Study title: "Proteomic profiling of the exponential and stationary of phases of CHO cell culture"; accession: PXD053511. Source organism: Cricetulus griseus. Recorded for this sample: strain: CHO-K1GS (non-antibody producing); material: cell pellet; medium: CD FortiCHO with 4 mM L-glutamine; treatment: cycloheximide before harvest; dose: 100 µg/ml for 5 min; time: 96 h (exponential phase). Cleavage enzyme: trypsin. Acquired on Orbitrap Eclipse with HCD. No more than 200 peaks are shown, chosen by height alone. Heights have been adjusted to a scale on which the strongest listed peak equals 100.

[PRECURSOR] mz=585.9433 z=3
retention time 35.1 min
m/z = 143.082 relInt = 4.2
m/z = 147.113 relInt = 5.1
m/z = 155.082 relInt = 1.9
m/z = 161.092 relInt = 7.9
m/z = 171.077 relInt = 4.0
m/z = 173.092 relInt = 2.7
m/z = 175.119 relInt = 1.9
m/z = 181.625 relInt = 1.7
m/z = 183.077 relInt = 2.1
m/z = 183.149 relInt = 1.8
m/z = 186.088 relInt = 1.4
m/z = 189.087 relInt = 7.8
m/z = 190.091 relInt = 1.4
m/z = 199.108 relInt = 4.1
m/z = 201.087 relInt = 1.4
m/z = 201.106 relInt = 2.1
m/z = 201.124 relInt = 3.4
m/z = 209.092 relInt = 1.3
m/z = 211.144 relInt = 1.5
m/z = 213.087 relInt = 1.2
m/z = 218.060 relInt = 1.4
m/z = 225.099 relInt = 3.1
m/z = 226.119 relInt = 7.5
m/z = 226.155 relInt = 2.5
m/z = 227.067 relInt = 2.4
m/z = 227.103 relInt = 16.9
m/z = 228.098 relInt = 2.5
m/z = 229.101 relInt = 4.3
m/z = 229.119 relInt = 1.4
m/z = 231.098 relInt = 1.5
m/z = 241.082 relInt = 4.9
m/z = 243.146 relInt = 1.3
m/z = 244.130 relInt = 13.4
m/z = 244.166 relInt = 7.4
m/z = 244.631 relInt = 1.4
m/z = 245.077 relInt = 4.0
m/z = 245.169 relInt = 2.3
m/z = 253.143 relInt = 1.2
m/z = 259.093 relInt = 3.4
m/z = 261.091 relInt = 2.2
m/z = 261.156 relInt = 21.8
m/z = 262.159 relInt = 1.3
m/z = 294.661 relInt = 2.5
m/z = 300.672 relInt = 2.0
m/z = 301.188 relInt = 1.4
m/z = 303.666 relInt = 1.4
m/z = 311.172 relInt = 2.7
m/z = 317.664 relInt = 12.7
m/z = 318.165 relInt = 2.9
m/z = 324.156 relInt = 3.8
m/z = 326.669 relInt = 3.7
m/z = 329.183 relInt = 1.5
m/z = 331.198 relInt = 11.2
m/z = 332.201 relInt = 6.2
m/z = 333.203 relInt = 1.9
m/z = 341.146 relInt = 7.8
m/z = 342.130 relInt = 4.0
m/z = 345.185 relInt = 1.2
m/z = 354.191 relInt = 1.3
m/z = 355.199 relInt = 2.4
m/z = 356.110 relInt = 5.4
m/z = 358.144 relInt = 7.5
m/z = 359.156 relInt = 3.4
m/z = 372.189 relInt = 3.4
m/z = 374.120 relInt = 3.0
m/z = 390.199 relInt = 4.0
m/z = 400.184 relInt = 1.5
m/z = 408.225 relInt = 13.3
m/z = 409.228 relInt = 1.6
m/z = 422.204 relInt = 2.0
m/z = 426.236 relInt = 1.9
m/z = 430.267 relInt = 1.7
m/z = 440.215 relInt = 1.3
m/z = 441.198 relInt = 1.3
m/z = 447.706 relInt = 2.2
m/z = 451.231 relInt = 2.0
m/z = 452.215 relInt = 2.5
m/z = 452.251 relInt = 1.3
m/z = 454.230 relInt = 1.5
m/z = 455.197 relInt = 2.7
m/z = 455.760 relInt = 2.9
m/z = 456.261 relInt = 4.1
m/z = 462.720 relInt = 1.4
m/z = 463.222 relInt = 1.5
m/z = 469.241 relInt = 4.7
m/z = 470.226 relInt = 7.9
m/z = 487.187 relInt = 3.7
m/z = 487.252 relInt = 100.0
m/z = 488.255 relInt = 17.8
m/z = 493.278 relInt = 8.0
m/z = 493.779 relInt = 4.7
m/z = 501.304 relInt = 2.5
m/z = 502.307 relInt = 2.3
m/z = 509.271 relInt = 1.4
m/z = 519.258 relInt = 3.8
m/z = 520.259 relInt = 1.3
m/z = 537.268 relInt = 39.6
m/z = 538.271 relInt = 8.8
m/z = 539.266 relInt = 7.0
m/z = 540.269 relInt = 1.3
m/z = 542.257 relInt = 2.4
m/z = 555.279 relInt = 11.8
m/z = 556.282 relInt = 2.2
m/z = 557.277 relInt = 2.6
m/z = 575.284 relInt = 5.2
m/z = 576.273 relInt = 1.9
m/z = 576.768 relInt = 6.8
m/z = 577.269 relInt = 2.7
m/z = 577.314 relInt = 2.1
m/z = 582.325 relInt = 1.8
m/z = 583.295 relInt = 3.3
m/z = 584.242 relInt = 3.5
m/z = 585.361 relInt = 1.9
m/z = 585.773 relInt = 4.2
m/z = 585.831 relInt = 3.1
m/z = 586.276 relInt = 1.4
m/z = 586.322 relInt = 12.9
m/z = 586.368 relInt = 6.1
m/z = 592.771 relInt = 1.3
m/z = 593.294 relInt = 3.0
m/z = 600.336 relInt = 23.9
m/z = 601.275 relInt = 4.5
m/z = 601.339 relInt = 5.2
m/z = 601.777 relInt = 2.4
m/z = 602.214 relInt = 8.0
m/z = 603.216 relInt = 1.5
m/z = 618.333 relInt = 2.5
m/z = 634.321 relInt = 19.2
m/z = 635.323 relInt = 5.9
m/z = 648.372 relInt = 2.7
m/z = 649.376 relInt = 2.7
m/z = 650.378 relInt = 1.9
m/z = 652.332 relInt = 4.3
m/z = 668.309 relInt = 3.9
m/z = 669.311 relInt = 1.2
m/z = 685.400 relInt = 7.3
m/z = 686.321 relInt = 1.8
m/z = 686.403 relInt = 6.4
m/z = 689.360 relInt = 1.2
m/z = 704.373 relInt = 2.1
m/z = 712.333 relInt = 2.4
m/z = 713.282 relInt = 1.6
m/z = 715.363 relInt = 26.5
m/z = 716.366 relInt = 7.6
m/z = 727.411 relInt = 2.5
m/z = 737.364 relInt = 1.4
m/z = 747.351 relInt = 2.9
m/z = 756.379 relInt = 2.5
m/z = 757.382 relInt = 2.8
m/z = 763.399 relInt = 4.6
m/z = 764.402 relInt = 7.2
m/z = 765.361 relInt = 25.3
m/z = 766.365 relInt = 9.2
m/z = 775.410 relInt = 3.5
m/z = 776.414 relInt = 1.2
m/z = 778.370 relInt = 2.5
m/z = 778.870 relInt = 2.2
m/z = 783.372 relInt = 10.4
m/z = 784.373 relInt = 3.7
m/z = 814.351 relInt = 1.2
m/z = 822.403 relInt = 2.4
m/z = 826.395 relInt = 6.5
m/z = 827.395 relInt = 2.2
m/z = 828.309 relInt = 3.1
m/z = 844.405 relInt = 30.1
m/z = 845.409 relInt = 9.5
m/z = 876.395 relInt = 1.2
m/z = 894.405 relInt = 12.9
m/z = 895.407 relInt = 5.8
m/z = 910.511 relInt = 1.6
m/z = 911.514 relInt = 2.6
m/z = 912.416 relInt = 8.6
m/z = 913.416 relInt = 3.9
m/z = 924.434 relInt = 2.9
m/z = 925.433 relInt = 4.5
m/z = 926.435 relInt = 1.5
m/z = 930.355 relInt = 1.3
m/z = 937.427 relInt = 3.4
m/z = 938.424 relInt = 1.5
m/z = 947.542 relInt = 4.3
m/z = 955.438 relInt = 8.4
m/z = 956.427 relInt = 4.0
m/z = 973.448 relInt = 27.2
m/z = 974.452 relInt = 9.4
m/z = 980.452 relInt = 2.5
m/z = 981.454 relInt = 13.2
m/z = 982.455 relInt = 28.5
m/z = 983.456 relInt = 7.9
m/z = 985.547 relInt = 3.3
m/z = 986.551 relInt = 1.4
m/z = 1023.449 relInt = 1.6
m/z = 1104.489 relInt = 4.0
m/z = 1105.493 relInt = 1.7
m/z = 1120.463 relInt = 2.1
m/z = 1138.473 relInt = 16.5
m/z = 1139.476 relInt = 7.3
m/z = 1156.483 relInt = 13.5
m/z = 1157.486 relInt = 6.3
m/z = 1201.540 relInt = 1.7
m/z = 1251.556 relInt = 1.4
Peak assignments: [(147.11, "y1"), (261.16, "y2"), (390.20, "y3"), (487.25, "y4"), (244.13, "y4++"), (600.34, "y5"), (300.67, "y5++"), (715.36, "y6"), (844.41, "y7"), (973.45, "y8"), (1104.49, "y9"), (1201.54, "y10"), (601.28, "y10++"), (778.37, "y13++"), (201.09, "b2"), (329.18, "b3"), (426.24, "b4"), (555.28, "b5"), (652.33, "b6"), (326.67, "b6++"), (783.37, "b7"), (912.42, "b8"), (1156.48, "b10"), (243.15, "y2-H2O"), (372.19, "y3-H2O"), (469.24, "y4-H2O"), (470.23, "y4-NH3"), (582.33, "y5-H2O"), (826.40, "y7-H2O"), (955.44, "y8-H2O"), (956.43, "y8-NH3"), (183.08, "b2-H2O"), (311.17, "b3-H2O"), (408.23, "b4-H2O"), (537.27, "b5-H2O"), (634.32, "b6-H2O"), (317.66, "b6-H2O++"), (765.36, "b7-H2O"), (894.41, "b8-H2O"), (447.71, "b8-H2O++"), (1023.45, "b9-H2O"), (1138.47, "b10-H2O"), (1251.56, "b11-H2O"), (173.09, "a2"), (301.19, "a3"), (183.15, "int(LP-CO)"), (199.11, "int(PE-CO)"), (201.11, "int(PM-CO)"), (201.12, "int(DL-CO)"), (209.09, "int(PE-H2O)"), (211.14, "int(LP)"), (226.16, "int(KP)"), (227.07, "int(ED-H2O)"), (227.10, "int(PE)"), (229.10, "int(PM)"), (229.12, "int(DL)"), (231.10, "int(EE-CO)"), (241.08, "int(EE-H2O)"), (245.08, "int(ED)"), (259.09, "int(EE)"), (261.09, "int(ME)"), (324.16, "int(PEP)"), (341.15, "int(PEN)"), (355.20, "int(KPE)"), (356.11, "int(EED-H2O)"), (358.14, "int(EPM)"), (374.12, "int(EED)"), (452.25, "int(KPEP)"), (454.23, "int(LPEN)"), (455.20, "int(PEPM)"), (487.19, "int(EPME)"), (584.24, "int(PEPME)"), (602.21, "int(PMEED)"), (713.28, "int(PEPMEE)"), (244.63, "y4++ iso1"), (262.16, "y2 iso1"), (318.17, "b6-H2O++ iso1"), (409.23, "b4-H2O iso1"), (488.26, "y4 iso1"), (538.27, "b5-H2O iso1"), (556.28, "b5 iso1"), (601.34, "y5 iso1"), (601.78, "y10++ iso1"), (603.22, "int(PMEED) iso1"), (635.32, "b6-H2O iso1"), (716.37, "y6 iso1"), (766.37, "b7-H2O iso1"), (778.87, "y13++ iso1"), (784.37, "b7 iso1"), (827.40, "y7-H2O iso1"), (845.41, "y7 iso1"), (895.41, "b8-H2O iso1"), (913.42, "b8 iso1"), (974.45, "y8 iso1"), (1105.49, "y9 iso1"), (1139.48, "b10-H2O iso1"), (1157.49, "b10 iso1")]
Match: EAKPEPMEEDLPENK, 0.99
Mods: none | Elemental formula: C74H118N18O29S | Theoretical neutral mass: 1754.8033 Da | Precursor error: +2.7 ppm | Cleavages seen: 13 of 14 | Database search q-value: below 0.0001
Further peaks fit a co-eluting peptide: STGC(+57.02)DFAVSPK (2+, m/z 584.77): b2 189.09, y2 244.17, y3 331.20, y4 430.27, y5 501.30, y6 648.37, y7 763.40, y9 980.45